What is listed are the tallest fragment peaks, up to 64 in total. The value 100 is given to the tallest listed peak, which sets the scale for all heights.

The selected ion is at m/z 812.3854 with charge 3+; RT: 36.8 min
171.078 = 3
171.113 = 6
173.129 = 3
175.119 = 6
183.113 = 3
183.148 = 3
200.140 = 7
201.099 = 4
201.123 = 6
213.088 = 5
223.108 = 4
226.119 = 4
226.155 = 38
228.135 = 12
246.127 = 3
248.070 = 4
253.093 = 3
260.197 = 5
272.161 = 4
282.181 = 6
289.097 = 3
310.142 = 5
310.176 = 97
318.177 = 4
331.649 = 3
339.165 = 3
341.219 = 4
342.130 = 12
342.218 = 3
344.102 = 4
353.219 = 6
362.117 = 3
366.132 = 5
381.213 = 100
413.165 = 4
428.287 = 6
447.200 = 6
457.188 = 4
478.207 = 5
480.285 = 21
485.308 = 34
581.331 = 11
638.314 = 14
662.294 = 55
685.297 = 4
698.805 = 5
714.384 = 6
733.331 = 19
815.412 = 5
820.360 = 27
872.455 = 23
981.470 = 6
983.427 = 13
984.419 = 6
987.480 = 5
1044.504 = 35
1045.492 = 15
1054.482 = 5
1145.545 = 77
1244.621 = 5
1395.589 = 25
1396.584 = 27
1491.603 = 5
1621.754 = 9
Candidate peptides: {"GGSC[+57.0215]LLNIPKPDEAYSAPSC[+57.0215]GNK": "90%"}
Elemental formula: C102H163N29O36S2
Calculated mass: 2434.1257 Da
Cleavages seen: 10 of 22
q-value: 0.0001
Protein: Disintegrin and metalloproteinase domain-containing protein 9 (Adam9, Q61072)
Protein positions: 398-420
Fragment assignments: 318.177 y3, 331.649 y6++, 341.219 internal LLN, 342.130 internal PDE, 344.102 b4-H2O, 362.117 b4, 413.165 internal PDEA, 457.188 b5-H2O, 478.207 y4, 638.314 internal PKPDEA, 662.294 y6, 685.297 b7-NH3, 733.331 y7, 815.412 b8, 820.360 y8, 983.427 y9, 1054.482 y10, 1395.589 y13, 1396.584 y13 isotope

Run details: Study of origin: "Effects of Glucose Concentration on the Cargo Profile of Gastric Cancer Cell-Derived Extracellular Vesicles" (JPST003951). Derived from Mus musculus. Conditions of this sample: strain: GAN-KP gastric cancer cells; material: extracellular vesicles from conditioned medium. For digestion, trypsin was used. The data come from Q Exactive.